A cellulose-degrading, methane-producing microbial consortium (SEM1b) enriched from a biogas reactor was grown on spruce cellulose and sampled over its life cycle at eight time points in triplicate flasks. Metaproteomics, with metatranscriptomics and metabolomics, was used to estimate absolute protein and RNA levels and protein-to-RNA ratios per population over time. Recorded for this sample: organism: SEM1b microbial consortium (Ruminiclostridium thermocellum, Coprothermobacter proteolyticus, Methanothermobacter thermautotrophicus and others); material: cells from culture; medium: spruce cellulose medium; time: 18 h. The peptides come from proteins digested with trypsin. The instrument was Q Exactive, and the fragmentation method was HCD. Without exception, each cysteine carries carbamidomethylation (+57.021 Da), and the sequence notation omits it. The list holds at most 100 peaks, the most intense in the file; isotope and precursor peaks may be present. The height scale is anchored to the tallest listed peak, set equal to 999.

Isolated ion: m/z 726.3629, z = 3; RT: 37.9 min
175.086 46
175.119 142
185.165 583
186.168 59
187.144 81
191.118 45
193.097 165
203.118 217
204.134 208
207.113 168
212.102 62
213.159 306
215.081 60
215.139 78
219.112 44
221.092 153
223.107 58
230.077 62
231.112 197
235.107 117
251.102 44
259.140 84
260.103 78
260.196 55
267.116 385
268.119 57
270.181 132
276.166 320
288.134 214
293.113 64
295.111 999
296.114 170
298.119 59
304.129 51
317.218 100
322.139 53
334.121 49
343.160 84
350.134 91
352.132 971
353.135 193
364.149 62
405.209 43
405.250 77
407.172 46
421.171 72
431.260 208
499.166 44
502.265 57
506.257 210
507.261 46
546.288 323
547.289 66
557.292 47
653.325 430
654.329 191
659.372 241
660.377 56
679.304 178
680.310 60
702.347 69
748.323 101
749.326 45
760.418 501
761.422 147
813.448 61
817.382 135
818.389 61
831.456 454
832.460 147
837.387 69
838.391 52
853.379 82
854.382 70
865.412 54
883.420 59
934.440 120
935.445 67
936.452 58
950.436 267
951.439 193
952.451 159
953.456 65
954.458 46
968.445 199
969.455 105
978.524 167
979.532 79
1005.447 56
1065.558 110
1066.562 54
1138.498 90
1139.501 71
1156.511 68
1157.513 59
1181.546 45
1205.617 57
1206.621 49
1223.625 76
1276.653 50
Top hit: VLGYEASYAGTSFATLDNLGK (99%)
Mods: none
Calculated monoisotopic mass: 2176.0688 Da
Matched intensity: 35%
Protein's organism: Coprothermobacter proteolyticus
Observed mass: 2176.067 Da
Fragment ions:
204.13  y2
317.22  y3
431.26  y4
546.29  y5
659.37  y6
760.42  y7
831.46  y8
978.52  y9
1065.56  y10
1223.63  y12
213.16  b2
270.18  b3
883.42  b8
813.45  y8-H2O
1205.62  y12-H2O
1276.65  y13-H2O
702.35  b7-H2O
865.41  b8-H2O
1181.55  b12-H2O
185.17  a2
304.13  ASY-H2O internal
322.14  ASY internal
343.16  LDN internal
350.13  GYE internal
364.15  YEA internal
421.17  GYEA internal
186.17  a2 M+1
547.29  y5 M+1
660.38  y6 M+1
761.42  y7 M+1
832.46  y8 M+1
979.53  y9 M+1
1066.56  y10 M+1
1206.62  y12-H2O M+1